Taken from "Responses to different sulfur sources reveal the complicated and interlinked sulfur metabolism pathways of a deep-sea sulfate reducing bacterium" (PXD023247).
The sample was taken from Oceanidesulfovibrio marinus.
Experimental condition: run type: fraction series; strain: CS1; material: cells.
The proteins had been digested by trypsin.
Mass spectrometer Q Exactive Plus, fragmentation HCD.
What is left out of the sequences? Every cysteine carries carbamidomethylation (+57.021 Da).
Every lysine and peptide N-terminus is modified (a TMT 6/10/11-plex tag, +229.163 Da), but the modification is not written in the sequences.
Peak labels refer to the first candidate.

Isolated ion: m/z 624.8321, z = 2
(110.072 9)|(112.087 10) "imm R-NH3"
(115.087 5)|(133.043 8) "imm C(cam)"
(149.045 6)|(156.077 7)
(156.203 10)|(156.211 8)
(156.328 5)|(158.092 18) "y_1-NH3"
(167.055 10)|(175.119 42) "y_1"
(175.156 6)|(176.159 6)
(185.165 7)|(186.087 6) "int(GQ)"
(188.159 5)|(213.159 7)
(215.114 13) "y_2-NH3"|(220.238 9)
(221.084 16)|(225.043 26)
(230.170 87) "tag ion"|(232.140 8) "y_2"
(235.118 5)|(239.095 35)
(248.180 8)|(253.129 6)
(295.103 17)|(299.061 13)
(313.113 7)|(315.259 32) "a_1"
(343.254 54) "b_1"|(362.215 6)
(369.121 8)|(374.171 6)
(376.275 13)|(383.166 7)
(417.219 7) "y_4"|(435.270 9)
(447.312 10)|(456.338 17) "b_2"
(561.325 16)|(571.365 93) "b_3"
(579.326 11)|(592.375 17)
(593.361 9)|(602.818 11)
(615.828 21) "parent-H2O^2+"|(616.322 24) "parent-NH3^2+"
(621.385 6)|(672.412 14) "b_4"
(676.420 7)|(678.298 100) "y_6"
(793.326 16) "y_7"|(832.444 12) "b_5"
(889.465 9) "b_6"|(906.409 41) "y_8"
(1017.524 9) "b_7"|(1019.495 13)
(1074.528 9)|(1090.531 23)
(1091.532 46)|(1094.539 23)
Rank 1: ILDTCGQGR 99%
PTMs: only the fixed ones | Theoretical neutral mass: 1247.6495 Da | Intensity explained: 57% | From protein: D-glycero-beta-D-manno-heptose 1-phosphate adenylyltransferase (rfaE2, A0ABX6NGE5) | Location: 171-179 | Species: Oceanidesulfovibrio marinus | Stretches of unproven order: none